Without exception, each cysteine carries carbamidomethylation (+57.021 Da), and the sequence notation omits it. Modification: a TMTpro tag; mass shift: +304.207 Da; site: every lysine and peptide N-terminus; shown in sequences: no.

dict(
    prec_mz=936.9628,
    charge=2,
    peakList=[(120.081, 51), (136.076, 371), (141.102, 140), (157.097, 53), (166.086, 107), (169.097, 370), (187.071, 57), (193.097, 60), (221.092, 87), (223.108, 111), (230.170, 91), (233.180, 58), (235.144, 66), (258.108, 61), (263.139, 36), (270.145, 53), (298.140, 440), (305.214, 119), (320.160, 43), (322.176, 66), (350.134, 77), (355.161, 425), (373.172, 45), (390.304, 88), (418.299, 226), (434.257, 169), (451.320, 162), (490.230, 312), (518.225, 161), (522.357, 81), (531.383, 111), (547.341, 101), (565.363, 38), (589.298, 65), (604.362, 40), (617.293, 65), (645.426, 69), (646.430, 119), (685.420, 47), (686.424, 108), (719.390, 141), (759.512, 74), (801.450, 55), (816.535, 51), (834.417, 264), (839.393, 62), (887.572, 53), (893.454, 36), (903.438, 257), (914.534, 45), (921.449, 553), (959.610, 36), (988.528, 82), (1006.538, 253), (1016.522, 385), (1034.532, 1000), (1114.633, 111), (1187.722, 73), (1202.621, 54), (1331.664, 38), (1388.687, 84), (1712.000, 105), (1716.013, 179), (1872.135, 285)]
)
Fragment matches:
1034.53  b7
921.45  b6
298.14  PAE internal
355.16  PAEG internal
1016.52  b7-H2O
136.08  imm. Y
169.10  PA internal
834.42  b5
903.44  b6-H2O
1006.54  a7
434.26  b1
518.23  PAEGY internal
719.39  b4
141.10  PA-CO internal
305.21  cleaved tag
223.11  y2
166.09  y1
547.34  b2
221.09  GY internal
1388.69  b11
350.13  EGY internal
235.14  YV-CO internal
322.18  y3
617.29  PAEGYV internal
839.39  y8
258.11  AEG internal
193.10  GY-CO internal
187.07  EG internal
1202.62  b9
157.10  VG internal
120.08  imm. F
320.16  GYV internal
604.36  b3
1331.66  b10
893.45  a6
263.14  YV internal
Rank 1: ELGDDSLPAEGYVGF [99%]
PTMs: only the fixed ones; Chemical formula: C78[13C]7H126N16[15N]2O29; Organism: Python bivittatus; Neutral mass: 1871.911 Da; Cleavage: one end was not made by the enzyme; Stretches of unproven order: P8-A9

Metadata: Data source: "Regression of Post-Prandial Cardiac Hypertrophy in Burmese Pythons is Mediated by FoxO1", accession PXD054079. The specimen is from Python bivittatus. Conditions of this sample: material: heart ventricle tissue; mixed: pooled feeding timepoints (TMT multiplex). Proteins were proteolysed with trypsin. Spectrometer: Q Exactive HF-X. Fragment peaks have been charge-reduced to 1+ wherever their charge could be determined.